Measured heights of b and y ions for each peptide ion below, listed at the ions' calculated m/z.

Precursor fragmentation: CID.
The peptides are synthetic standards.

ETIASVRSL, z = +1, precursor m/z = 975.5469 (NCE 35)
> 846.504 (100) y8
> 757.420 (71) b7
> 844.452 (55) b8
> 561.336 (14) y5
> 632.373 (10) y6
> 474.303 (9) y4
> 745.457 (8) y7
> 415.219 (7) b4
> 601.319 (4) b6
> 375.235 (3) y3
> 502.251 (2) b5

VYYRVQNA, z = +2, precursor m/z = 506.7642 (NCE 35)
> 750.389 (100) y6
> 462.240 (47) b7^2
> 809.430 (45) b6
> 263.139 (24) b2
> 204.098 (16) y2
> 681.372 (12) b5
> 426.202 (8) b3
> 457.230 (8) y7^2
> 431.225 (6) y4
> 582.303 (6) b4
> 587.326 (6) y5
> 332.156 (4) y3
> 405.219 (4) b6^2
> 913.453 (4) y7

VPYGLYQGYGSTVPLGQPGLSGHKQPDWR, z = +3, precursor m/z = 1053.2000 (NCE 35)
> 1399.704 (100) y26^2
> 886.963 (87) y16^2
> 1169.090 (51) y22^2
> 361.198 (44) y2
> 1233.120 (23) y23^2
> 1377.702 (20) y12
> 1140.580 (17) y21^2
> 1293.161 (15) b25^2
> 1385.674 (15) b13
> 689.355 (14) y12^2
> 987.021 (14) y18^2
> 1041.504 (14) b9
> 573.278 (13) y4
> 821.419 (12) b7
> 936.497 (12) y17^2
> 1030.537 (11) y19^2
> 878.441 (10) b8
> 1023.512 (8) y8
> 1482.726 (8) b14
> 693.361 (7) b6
> 701.337 (7) y5
> 829.432 (7) y6
> 1286.605 (7) b12
> 1110.544 (6) y9
> 1780.891 (6) b17
> 530.297 (5) b5
> 781.895 (5) y14^2
> 838.437 (4) y15^2
> 966.490 (4) y7
> 1098.526 (4) b10
> 1185.557 (4) b11
> 1280.649 (4) y11
> 1481.236 (4) y27^2
> 1772.919 (4) y16
> 512.260 (2) y8^2
> 612.318 (2) y10^2
> 640.828 (2) y11^2
> 753.384 (2) y13^2
> 1165.084 (2) b23^2
> 1223.628 (2) y10
> 1371.193 (2) y25^2
> 1492.240 (2) b28^2
> 1562.782 (2) y14
> 360.192 (1) b3
> 417.213 (1) b4
> 483.749 (1) y7^2
> 1341.687 (1) b26^2

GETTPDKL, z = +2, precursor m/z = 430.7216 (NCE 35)
> 472.277 (100) y4
> 674.372 (93) y6
> 187.071 (42) b2
> 573.324 (35) y5
> 389.167 (29) b4
> 729.341 (29) b7
> 288.119 (18) b3
> 337.690 (16) y6^2
> 132.102 (9) y1
> 365.174 (9) b7^2
> 260.197 (5) y2
> 375.224 (4) y3
> 402.211 (4) y7^2
> 601.246 (4) b6

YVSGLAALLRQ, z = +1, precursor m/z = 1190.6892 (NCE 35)
> 1044.620 (100) b10
> 775.435 (16) b8
> 662.351 (12) b7
> 1027.626 (10) y10
> 841.525 (9) y8
> 888.519 (8) b9
> 928.557 (7) y9
> 591.314 (5) b6
> 600.383 (5) y5
> 671.420 (4) y6
> 529.346 (3) y4
> 784.504 (3) y7
> 416.262 (2) y3
> 520.277 (2) b5